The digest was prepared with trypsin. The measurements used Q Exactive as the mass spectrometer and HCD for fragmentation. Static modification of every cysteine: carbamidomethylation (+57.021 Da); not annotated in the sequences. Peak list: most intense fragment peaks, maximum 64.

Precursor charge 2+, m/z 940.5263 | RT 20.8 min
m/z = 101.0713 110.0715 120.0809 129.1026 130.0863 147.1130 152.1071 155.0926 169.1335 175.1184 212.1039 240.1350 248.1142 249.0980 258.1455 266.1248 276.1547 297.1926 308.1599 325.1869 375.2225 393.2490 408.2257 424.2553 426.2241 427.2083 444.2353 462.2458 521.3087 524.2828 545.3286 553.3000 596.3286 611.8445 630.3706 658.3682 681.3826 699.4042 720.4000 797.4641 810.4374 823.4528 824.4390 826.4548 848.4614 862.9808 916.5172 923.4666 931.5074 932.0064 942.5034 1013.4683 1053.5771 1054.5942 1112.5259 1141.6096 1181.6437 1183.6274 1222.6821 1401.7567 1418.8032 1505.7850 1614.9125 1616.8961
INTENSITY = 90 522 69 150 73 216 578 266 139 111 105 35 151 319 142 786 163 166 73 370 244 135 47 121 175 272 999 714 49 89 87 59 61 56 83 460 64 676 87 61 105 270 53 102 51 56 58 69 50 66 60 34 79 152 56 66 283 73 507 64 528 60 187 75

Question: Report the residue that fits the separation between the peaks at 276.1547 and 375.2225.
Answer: The match is valine (V): gap 99.0678, residue mass 99.0684.

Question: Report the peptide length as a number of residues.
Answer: Its length is 17 residues.

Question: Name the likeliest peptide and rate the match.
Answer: HQK[Crotonyl]PVPALNQPGGIVEK
Confidence in the match: 0.99

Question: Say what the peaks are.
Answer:
immonium Q	101.0713
immonium H	110.0715
y1-H2O	129.1026
y1-NH3	130.0863
y1	147.1130
internal PGG	212.1039
b2-H2O	248.1142
b2-NH3	249.0980
y2-H2O	258.1455
b2	266.1248
y2	276.1547
internal QK[Crotonyl]-CO	297.1926
internal QK[Crotonyl]	325.1869
y3	375.2225
internal K[Crotonyl]PV	393.2490
internal PGGIV	424.2553
b3-H2O	444.2353
b3	462.2458
internal QK[Crotonyl]PV	521.3087
internal PALNQ	524.2828
y5	545.3286
internal PGGIVE	553.3000
y12 2+	611.8445
a5	630.3706
b5	658.3682
y7	699.4042
y8-NH3	810.4374
b7	826.4548
y16-H2O 2+	862.9808
prec-H2O 2+	931.5074
prec-NH3 2+	932.0064
b9	1053.5771
y10	1054.5942
b10	1181.6437
y12	1222.6821
y14	1418.8032
y15	1614.9125

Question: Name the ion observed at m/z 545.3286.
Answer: m/z 545.3286 = y5; the last 5 residues (GIVEK), charge 1+.